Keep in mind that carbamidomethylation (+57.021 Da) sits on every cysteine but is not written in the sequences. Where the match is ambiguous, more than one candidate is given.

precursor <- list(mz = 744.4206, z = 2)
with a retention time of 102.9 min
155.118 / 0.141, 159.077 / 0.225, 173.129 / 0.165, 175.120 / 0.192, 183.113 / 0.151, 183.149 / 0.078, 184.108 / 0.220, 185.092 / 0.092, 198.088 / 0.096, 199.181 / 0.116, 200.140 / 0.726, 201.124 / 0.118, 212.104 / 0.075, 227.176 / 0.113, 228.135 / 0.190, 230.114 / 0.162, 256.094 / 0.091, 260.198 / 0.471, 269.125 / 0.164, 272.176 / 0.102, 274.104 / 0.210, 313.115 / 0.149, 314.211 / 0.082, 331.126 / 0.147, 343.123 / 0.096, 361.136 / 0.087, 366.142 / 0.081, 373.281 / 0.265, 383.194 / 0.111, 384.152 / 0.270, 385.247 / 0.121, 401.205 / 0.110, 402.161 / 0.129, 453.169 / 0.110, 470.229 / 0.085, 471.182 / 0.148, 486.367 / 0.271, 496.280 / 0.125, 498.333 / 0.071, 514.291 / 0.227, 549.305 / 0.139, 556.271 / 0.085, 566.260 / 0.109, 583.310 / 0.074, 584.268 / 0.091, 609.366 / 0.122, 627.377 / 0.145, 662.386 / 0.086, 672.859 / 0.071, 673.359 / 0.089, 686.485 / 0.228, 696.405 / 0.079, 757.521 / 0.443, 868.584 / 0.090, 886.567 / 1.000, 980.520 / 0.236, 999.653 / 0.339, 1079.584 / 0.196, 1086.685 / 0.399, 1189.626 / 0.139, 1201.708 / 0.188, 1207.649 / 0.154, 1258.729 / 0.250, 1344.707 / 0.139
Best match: AGTGDSIEASILILK
Reliability: secure, 99%
Mass error: +1.6 ppm | Bonds covered: 10 of 14 | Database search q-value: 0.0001 | Observed mass: 1486.827 Da | Order not fixed by the main ion series: A1-T3, S10-I11, L14-K15
What each peak is: 159.077 [int. GT] | 173.129 [int. SI-CO] | 183.113 [int. SI-H2O] | 199.181 [int. IL-CO] | 201.124 [int. SI] | 212.104 [b3-H2O] | 227.176 [int. IL] | 230.114 [b3] | 256.094 [int. TGD-H2O] | 260.198 [y2] | 269.125 [b4-H2O] | 274.104 [int. TGD] | 314.211 [int. SIL] | 331.126 [int. GTGD] | 361.136 [int. TGDS] | 373.281 [y3] | 384.152 [b5-H2O] | 385.247 [int. ASIL] | 401.205 [int. SIEA] | 402.161 [b5] | 471.182 [b6-H2O] | 486.367 [y4] | 584.268 [b7-H2O] | 686.485 [y6] | 757.521 [y7] | 886.567 [y8] | 999.653 [y9] | 1086.685 [y10] | 1201.708 [y11] | 1258.729 [y12]

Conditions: The sample was sourced from Bombyx mori. Conditions of this sample: material: whole animal; time: pupa, day 3 post-pupation; stage: pupa. Digestion enzyme: trypsin. Instrument: Orbitrap Exploris 480 (fragmentation by HCD).